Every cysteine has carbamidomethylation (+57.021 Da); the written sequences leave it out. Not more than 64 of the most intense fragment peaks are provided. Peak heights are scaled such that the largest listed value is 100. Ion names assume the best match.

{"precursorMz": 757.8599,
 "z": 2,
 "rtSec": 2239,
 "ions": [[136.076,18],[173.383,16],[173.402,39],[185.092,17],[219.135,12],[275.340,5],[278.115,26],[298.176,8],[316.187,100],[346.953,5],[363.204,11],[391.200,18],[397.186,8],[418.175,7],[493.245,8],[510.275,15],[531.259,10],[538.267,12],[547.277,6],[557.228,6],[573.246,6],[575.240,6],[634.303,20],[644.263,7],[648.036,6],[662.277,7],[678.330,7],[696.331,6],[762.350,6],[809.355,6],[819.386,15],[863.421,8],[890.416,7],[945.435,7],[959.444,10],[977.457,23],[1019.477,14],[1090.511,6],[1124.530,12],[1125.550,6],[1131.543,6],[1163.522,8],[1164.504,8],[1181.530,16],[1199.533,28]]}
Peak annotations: Imm-Y (136.076), int(SP) (185.092), y2 (219.135), b3 (278.115), y3-H2O (298.176), y3 (316.187), a4 (363.204), b4 (391.200), a5 (510.275), b5 (538.267), y6 (547.277), y7 (634.303), b7-H2O (678.330), b7 (696.331), y8 (762.350), y9 (819.386), b9-H2O (863.421), y10 (890.416), y11-H2O (959.444), y11 (977.457), y12 (1124.530), b13-H2O (1181.530), b13 (1199.533)
Ranked matches:
1. GGYLFSAGQSSGSPSL - 0.99
Theoretical neutral mass: 1513.7049 Da
Share of listed intensity explained: 67%
Source protein: Pyruvate dehydrogenase E1 component (aceE, A0A0D8FY29)
Species: Ferrimicrobium acidiphilum
Peptide ends: one end was not made by the enzyme

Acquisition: Origin (species): Ferrimicrobium acidiphilum DSM 19497. Experimental condition: run type: fraction series; strain: DSM 19497; material: cells; fraction: basic reverse phase fraction 10. Proteins were subjected to digestion with trypsin. Fragment spectra were generated by HCD and measured on Orbitrap Fusion.